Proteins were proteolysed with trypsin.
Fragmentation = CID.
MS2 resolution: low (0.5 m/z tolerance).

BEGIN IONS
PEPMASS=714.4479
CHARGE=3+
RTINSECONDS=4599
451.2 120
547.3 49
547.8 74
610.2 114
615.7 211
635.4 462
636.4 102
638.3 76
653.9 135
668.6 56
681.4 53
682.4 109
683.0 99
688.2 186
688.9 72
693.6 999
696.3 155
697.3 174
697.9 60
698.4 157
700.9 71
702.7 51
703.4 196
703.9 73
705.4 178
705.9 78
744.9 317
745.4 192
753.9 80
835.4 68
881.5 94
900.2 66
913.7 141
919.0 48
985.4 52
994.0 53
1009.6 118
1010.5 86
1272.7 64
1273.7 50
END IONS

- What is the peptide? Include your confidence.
  (tmtpro)-K(tmtpro)EIDVISIPSK(tmtpro) (98%)

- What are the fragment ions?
  635.4: y3; 744.9: b8-H2O++; 697.3: b7++; 653.9: b6++; 451.2: y1; 636.4: y3 isotope; 753.9: b8++; 638.3: y9++; 547.8: b4++; 835.4: y5

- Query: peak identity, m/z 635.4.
  m/z 635.4 is due to y3, that is, the last 3 residues (PSK), charge 1+.

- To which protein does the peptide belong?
  Kinesin-like protein KIF2C (KIF2C, Q99661), residues 276 to 286.

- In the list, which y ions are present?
  y1, y3, y5 and y9.

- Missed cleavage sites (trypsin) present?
  1, C-terminal to K1.